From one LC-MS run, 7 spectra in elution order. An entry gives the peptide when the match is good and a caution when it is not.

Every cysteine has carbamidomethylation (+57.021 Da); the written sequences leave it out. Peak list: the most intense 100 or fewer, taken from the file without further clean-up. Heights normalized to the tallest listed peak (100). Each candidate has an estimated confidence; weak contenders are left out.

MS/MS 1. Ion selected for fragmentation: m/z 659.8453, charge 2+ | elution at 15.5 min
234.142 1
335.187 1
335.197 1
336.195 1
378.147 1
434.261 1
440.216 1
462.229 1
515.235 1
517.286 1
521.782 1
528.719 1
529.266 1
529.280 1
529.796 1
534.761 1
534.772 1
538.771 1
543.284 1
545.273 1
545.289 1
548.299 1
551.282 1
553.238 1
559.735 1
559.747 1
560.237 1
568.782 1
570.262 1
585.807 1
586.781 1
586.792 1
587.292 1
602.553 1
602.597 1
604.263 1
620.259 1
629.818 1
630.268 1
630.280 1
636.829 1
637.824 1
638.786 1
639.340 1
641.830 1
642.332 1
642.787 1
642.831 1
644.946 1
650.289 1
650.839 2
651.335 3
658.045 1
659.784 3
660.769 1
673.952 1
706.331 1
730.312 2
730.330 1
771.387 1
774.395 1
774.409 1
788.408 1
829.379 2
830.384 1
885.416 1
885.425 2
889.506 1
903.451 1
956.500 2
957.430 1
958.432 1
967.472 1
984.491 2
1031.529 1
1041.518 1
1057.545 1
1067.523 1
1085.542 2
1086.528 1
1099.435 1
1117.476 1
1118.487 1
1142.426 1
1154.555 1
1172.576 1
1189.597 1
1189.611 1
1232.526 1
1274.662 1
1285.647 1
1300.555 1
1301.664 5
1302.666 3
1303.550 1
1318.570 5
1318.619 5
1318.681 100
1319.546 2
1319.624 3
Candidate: MRKEPENVTSK
Reliability: high
Lower-ranked matches: nothing close
Modified residues: none
Source protein: Beta-ketoacyl-[acyl-carrier-protein] synthase III (fabH, A0A3M7TEI9)
Taxon: Chryseobacterium nematophagum
Order taken from the database: M1-R2, P5-E6
Ions assigned: y2 at 234.142 | y3 at 335.197 | y4 at 434.261 | y5 at 548.299 | y7 at 774.395 | y8 at 903.451 | y9 at 1031.529 | b4 at 545.289 | b6 at 771.387 | b7 at 885.425 | b8 at 984.491 | b9 at 1085.542 | b9²⁺ at 543.284 | b10 at 1172.576 | b10²⁺ at 586.792 | y10-NH3²⁺ at 585.807 | b8-NH3 at 967.472 | b9-H2O at 1067.523 | b9-NH3²⁺ at 534.761 | b10-H2O at 1154.555 | a8 at 956.500 | a9 at 1057.545 | parent-H2O²⁺ at 650.839 | parent-NH3²⁺ at 651.335 | parent at 1318.681 | b10²⁺ M+1 at 587.292

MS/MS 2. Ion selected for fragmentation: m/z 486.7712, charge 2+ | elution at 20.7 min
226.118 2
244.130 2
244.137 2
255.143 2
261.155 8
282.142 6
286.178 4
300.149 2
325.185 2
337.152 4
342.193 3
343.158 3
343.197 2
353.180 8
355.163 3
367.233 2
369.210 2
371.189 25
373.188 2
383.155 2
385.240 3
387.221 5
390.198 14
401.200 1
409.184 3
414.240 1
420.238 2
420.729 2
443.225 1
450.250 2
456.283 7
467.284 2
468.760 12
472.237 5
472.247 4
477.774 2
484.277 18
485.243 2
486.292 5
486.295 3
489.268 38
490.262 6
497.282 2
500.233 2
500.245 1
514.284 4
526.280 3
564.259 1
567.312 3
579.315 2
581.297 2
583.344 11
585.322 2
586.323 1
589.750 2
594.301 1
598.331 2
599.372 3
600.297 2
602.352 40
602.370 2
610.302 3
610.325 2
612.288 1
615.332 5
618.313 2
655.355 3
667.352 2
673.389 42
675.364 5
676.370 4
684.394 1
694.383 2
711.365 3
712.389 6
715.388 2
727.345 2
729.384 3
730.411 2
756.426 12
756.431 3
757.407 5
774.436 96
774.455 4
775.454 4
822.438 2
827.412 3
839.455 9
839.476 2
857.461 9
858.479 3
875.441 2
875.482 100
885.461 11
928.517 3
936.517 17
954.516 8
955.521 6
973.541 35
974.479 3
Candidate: no reliable match

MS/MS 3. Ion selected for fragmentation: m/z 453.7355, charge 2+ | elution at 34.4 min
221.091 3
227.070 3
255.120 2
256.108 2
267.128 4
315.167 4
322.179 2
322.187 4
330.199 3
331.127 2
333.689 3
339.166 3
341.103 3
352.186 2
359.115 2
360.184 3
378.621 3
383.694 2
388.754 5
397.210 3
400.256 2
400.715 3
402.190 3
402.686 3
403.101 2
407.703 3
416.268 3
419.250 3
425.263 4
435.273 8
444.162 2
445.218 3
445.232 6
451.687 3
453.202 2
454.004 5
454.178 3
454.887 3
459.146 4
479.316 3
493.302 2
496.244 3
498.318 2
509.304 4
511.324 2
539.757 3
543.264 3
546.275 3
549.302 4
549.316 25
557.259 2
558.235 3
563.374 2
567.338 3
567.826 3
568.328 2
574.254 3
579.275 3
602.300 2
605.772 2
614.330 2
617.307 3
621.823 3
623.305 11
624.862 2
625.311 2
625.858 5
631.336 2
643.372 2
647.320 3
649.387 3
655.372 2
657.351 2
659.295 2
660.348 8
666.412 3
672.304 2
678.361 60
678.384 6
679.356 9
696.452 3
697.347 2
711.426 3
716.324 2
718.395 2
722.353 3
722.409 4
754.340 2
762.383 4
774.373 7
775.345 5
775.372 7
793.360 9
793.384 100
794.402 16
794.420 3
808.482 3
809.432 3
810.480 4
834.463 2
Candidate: LDENLFR
Reliability: high
Lower-ranked matches: nothing close
Modified residues: none
Source protein: Amidinotransferase (D1632_04125, A0A3M7LEJ5)
Taxon: Chryseobacterium nematophagum
Order taken from the database: F6-R7
Ions assigned: y2 at 322.187 | y3 at 435.273 | y4 at 549.316 | y5 at 678.361 | y6 at 793.384 | y5-H2O at 660.348 | parent-NH3²⁺ at 445.218

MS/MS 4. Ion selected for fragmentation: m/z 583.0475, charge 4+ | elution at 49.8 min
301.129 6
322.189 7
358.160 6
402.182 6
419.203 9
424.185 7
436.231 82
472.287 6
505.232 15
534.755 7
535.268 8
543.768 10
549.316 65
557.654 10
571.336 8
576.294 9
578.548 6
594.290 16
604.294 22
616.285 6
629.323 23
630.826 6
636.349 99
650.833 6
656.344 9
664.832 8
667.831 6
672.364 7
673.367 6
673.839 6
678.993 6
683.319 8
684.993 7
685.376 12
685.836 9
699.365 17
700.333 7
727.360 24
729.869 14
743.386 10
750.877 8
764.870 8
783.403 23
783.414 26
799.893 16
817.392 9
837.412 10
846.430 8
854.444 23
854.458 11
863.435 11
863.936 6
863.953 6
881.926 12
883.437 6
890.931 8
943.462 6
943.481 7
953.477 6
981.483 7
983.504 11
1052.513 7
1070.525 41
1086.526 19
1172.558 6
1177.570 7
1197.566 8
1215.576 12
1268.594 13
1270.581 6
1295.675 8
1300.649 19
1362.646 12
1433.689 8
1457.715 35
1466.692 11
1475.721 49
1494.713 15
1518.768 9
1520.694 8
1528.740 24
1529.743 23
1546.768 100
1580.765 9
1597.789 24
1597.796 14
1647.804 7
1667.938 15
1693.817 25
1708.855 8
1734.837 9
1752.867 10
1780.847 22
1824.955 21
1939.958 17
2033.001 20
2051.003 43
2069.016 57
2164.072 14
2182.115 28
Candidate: no peptide assigned

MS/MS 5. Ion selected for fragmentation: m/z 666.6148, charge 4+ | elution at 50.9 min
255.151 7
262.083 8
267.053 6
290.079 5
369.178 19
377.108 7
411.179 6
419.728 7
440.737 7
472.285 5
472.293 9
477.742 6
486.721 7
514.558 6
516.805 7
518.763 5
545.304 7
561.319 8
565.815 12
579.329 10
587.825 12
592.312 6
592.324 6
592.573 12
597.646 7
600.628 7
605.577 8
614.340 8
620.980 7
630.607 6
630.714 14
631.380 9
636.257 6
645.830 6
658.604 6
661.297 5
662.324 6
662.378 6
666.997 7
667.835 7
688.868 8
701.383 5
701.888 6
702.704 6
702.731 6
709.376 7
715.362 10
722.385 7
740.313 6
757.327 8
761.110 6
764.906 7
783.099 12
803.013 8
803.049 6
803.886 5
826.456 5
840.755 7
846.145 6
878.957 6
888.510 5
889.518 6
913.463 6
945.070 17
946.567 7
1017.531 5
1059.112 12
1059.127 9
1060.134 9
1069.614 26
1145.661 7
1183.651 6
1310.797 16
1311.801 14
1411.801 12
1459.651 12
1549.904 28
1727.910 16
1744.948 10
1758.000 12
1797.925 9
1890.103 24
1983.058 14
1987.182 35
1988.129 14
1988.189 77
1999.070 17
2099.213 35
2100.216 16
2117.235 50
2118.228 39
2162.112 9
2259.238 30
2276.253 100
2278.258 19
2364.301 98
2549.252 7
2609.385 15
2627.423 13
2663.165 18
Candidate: EGISCEVINIHTIKPLDEEIILK
Reliability: high
Lower-ranked matches: nothing close
Modified residues: only the fixed ones
Order taken from the database: E1-G2, S4-C5, N9-T12, I13-K14, P15-K23
Ions assigned: y9 at 1069.614 | y11 at 1310.797 | y15²⁺ at 888.510 | y16²⁺ at 945.070 | y17 at 1988.189 | y18 at 2117.235 | y18²⁺ at 1059.112 | y20 at 2364.301 | y21³⁺ at 826.456 | y15-H2O at 1758.000 | y18-H2O at 2099.213 | y19-H2O at 2259.238 | b4-H2O at 369.178 | b7-H2O at 757.327 | y11 M+1 at 1311.801 | y18-H2O M+1 at 2100.216 | y18 M+1 at 2118.228

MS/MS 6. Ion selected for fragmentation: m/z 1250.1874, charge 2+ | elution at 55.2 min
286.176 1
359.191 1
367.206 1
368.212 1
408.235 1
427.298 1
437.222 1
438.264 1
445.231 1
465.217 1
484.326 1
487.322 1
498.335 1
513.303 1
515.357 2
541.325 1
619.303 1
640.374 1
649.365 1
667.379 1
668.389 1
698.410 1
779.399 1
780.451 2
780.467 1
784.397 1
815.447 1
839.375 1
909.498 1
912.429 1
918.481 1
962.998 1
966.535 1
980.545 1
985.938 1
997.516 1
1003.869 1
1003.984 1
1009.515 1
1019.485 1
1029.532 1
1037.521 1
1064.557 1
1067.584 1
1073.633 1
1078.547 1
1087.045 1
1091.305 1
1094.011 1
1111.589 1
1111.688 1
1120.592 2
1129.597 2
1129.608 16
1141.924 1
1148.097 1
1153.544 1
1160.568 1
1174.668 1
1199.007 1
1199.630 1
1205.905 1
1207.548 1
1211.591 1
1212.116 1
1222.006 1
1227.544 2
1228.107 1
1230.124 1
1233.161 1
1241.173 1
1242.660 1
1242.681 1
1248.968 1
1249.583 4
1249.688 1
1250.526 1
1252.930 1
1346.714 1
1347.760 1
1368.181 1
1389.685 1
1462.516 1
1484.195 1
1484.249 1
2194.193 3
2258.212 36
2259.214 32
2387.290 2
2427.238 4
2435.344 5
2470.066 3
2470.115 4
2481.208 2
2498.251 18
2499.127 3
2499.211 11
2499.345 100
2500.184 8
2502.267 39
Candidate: LQPGGTIIEGTSGNTGM[Oxidation]GLALAAIIK
Reliability: low
Lower-ranked matches: nothing close
Ions assigned: y5 at 515.357 | y11 at 1073.633 | y24 at 2258.212 | y24²⁺ at 1129.608 | b7 at 667.379 | b8 at 780.467 | b9 at 909.498 | b10 at 966.535 | b11 at 1067.584 | y5-NH3 at 498.335 | b7-H2O at 649.365 | parent-H2O²⁺ at 1241.173 | parent at 2499.345 | b7 M+1 at 668.389 | y24 M+1 at 2259.214

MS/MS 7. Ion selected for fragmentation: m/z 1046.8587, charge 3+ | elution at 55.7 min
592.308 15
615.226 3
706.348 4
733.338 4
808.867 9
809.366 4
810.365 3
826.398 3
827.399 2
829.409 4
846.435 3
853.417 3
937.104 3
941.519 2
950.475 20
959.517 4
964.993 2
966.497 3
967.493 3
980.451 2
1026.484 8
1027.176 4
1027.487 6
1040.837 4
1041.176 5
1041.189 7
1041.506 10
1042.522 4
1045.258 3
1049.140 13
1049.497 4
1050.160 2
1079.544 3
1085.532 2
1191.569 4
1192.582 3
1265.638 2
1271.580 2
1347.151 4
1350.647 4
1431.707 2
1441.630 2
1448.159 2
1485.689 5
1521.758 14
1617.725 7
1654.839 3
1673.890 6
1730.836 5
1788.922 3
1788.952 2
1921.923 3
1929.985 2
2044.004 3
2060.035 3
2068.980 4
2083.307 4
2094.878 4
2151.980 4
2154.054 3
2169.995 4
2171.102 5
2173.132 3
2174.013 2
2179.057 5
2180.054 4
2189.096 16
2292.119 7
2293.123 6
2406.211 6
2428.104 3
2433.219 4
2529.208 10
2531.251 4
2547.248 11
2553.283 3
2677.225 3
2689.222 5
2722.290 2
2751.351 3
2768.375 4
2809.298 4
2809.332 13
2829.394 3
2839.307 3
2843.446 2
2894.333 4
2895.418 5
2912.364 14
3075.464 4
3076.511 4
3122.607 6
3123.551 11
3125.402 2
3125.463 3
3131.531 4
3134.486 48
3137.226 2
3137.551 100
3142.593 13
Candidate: EIGANTFLLKPFENVDGTNQPFNPANYK
Reliability: very high
Lower-ranked matches: nothing close
Modified residues: none
Order taken from the database: E1-A4, N5-T6, P11-V15, G17-Q20, P24-N26, Y27-K28
Ions assigned: y5 at 592.308 | y6 at 706.348 | y7 at 853.417 | y8 at 950.475 | y12 at 1350.647 | y18²⁺ at 1026.484 | y21 at 2406.211 | y22 at 2553.283 | y24 at 2768.375 | b8 at 846.435 | b9 at 959.517 | b15 at 1673.890 | b16 at 1788.922 | b20 at 2189.096 | b22 at 2433.219 | b23 at 2547.248 | b26 at 2829.394 | b8-NH3 at 829.409 | b9-H2O at 941.519 | b18-NH3 at 1929.985 | b18-H2O²⁺ at 964.993 | b19-NH3 at 2044.004 | b20-H2O at 2171.102 | b23-H2O at 2529.208 | parent-H2O³⁺ at 1040.837 | parent-NH3³⁺ at 1041.189 | parent-H2O³⁺ M+1 at 1041.176 | parent-H2O³⁺ M+2 at 1041.506

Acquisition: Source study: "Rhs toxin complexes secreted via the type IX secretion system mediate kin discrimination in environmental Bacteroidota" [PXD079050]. Taxonomy: Chryseobacterium nematophagum. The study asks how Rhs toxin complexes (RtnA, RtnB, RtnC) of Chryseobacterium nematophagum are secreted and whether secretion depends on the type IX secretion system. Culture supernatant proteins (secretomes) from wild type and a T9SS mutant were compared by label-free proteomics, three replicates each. Cleavage enzyme: trypsin. For these measurements the instrument was timsTOF HT.